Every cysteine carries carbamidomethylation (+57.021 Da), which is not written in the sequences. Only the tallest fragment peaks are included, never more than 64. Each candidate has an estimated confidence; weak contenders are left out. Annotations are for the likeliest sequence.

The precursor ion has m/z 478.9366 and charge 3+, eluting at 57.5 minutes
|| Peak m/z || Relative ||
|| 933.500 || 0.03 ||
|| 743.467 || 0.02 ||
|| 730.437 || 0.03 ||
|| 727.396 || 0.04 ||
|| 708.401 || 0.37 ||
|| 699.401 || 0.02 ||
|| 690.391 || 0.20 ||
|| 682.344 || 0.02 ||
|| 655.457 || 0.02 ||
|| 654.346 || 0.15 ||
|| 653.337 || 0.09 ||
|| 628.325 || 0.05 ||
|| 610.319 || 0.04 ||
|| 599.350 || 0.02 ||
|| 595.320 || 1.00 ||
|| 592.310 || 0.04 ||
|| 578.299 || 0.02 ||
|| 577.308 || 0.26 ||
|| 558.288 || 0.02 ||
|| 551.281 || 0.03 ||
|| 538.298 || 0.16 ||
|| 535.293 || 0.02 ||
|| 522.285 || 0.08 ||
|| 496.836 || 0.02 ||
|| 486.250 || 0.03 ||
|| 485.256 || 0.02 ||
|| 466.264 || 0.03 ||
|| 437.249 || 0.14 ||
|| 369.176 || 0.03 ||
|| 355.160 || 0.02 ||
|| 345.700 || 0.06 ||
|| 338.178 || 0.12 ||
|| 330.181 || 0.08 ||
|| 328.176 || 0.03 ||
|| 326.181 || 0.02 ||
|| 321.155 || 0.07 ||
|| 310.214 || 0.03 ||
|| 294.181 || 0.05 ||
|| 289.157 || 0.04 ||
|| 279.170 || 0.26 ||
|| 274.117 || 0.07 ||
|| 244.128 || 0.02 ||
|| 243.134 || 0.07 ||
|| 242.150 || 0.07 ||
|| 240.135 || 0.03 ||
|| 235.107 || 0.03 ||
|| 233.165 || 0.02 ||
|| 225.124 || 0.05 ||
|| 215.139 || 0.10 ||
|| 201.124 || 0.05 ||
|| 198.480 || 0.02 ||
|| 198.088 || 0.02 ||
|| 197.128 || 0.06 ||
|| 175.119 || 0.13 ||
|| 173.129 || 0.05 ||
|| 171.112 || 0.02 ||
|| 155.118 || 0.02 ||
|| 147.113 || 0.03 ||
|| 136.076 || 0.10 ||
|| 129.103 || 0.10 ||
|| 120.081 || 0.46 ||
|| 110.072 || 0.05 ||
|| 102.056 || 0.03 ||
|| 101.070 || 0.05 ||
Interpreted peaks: 101.070 = immonium Q; 102.056 = a1; 136.076 = immonium Y; 171.112 = internal IG; 173.129 = internal TV-28; 175.119 = y1; 201.124 = internal TV; 215.139 = a2; 225.124 = b2-18; 242.150 = internal IQ; 243.134 = b2; 244.128 = internal SGV; 289.157 = y5-18(2+); 321.155 = y2-17; 338.178 = y2; 345.700 = y6-18(2+); 437.249 = y3; 466.264 = b4-18; 538.298 = y4; 577.308 = y5-18; 578.299 = y5-17; 595.320 = y5; 610.319 = b6-18; 628.325 = b6; 690.391 = y6-18; 699.401 = a7; 708.401 = y6; 727.396 = b7; 933.500 = y9-18
Leading candidate: ELIQSGVIGTVYR - confident
Formula: C64H107N17O20 | Theoretical neutral mass: 1433.7878 Da | Precursor error: +0.1 ppm | Explained intensity: 62% | Protein match: D-xylose 1-dehydrogenase (NADP(+), D-xylono-1,5-lactone-forming) (SMACR_02411, A0A8S8ZI70) | Position in protein: 154-166 | Taxon: Sordaria macrospora | Observed mass: 1433.788 Da | Order taken from the database: E1-L2, I3-G6

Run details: Taxonomy: Sordaria macrospora. Experimental condition: strain: R19027 (wild type); genotype: wild type; genome: PRJNA391581; material: mycelium; time: 7 days; medium: BMM liquid medium; method: trypsin digestion, pH 8. The digesting enzyme was trypsin.